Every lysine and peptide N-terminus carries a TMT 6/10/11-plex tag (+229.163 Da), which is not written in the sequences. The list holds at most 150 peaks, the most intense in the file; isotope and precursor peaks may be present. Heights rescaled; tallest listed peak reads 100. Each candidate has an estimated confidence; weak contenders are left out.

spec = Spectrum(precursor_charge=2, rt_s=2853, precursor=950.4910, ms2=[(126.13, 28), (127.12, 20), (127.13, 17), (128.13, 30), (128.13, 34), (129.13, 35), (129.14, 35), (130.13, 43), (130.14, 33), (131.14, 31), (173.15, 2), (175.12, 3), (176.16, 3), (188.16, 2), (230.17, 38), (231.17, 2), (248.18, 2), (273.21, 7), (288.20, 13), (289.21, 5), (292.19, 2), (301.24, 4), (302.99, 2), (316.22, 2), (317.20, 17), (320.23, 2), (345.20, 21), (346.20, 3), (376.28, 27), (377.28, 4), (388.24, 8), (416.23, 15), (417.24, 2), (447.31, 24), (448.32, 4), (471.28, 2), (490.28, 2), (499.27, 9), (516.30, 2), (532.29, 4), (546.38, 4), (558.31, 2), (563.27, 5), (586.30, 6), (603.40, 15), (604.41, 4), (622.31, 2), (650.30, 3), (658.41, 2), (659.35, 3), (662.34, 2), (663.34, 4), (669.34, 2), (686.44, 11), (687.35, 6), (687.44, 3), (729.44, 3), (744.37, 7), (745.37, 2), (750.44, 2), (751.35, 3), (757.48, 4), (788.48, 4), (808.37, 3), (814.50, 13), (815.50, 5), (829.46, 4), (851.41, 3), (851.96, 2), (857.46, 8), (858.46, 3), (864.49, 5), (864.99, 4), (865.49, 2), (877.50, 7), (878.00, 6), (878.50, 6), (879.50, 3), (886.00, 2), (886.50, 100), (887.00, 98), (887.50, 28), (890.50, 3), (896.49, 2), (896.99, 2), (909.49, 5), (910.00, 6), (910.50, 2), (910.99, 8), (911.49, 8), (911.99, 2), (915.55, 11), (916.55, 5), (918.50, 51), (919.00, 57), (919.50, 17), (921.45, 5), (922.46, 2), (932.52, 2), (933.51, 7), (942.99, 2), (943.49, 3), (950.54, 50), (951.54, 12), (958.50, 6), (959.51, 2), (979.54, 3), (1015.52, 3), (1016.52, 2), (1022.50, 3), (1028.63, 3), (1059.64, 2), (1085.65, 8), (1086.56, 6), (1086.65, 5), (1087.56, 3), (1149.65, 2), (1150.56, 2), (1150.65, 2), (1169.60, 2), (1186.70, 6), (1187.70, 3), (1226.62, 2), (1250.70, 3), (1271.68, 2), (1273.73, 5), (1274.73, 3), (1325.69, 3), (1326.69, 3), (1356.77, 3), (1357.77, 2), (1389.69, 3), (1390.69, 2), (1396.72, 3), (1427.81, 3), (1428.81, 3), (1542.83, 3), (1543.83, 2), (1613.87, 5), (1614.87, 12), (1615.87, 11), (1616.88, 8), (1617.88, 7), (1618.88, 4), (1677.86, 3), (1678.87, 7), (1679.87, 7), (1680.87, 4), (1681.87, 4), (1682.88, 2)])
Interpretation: DAM[Oxidation]STGLTGAM[Oxidation]GVAK (confidence 0.99)
Modified residues: oxidation on M3 and oxidation on M11; Molecular formula: C73[13C]8H140N18[15N]2O27S2; Calculated monoisotopic mass: 1898.9847 Da; Precursor error: -9.1 ppm; Share of listed intensity explained: 59%; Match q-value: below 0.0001; Protein: Perilipin-4 (PLIN4, A0A3Q2LFC7); Protein's organism: Equus caballus; Residues the ladder does not order: G9-A10
Ions assigned: [(126.13, "tag reporter"), (127.12, "tag reporter"), (127.13, "tag reporter"), (128.13, "tag reporter"), (128.13, "tag reporter"), (129.13, "tag reporter"), (129.14, "tag reporter"), (130.13, "tag reporter"), (130.14, "tag reporter"), (131.14, "tag reporter"), (230.17, "intact tag"), (231.17, "intact tag 13C"), (317.20, "a1+"), (345.20, "b1+"), (346.20, "b1+ 13C"), (376.28, "y1+"), (377.28, "y1+ 13C"), (388.24, "a2+"), (416.23, "b2+"), (417.24, "b2+ 13C"), (447.31, "y2+"), (448.32, "y2+ 13C"), (499.27, "b3-CH4SO+"), (546.38, "y3+"), (563.27, "b3+"), (586.30, "b4-CH4SO+"), (603.40, "y4+"), (604.41, "y4+ 13C"), (622.31, "a4+"), (650.30, "b4+"), (686.44, "y5-CH4SO+"), (687.35, "b5-CH4SO+"), (687.44, "y5-CH4SO+ 13C"), (744.37, "b6-CH4SO+"), (745.37, "b6-CH4SO+ 13C"), (750.44, "y5+"), (751.35, "b5+"), (757.48, "y6-CH4SO+"), (808.37, "b6+"), (814.50, "y7-CH4SO+"), (815.50, "y7-CH4SO+ 13C"), (857.46, "b7-CH4SO+"), (858.46, "b7-CH4SO+ 13C"), (915.55, "y8-CH4SO+"), (916.55, "y8-CH4SO+ 13C"), (918.50, "p-CH4SO++"), (919.00, "p-CH4SO++ 13C"), (919.50, "p-CH4SO++ 13C2"), (921.45, "b7+"), (922.46, "b7+ 13C"), (958.50, "b8-CH4SO+"), (959.51, "b8-CH4SO+ 13C"), (979.54, "y8+"), (1015.52, "b9-CH4SO+"), (1016.52, "b9-CH4SO+ 13C"), (1022.50, "b8+"), (1028.63, "y9-CH4SO+"), (1085.65, "y10-CH4SO+"), (1086.56, "b10-CH4SO+"), (1086.65, "y10-CH4SO+ 13C"), (1087.56, "b10-CH4SO+ 13C"), (1149.65, "y10+"), (1150.56, "b10+"), (1150.65, "y10+ 13C"), (1186.70, "y11-CH4SO+"), (1187.70, "y11-CH4SO+ 13C"), (1250.70, "y11+"), (1273.73, "y12-CH4SO+"), (1274.73, "y12-CH4SO+ 13C"), (1389.69, "b13-CH4SO+"), (1390.69, "b13-CH4SO+ 13C")]

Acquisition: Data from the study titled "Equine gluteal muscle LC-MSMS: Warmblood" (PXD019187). Material from Equus caballus was analysed. Sample conditions: strain: Warmblood; material: gluteus medius muscle; mixed groups: myofibrillar myopathy and control horses in one TMT10 set; extract: RIPA buffer protein extract, tryptic peptides. Enzymatic digestion was performed using trypsin. Instrument for these spectra: Q Exactive HF.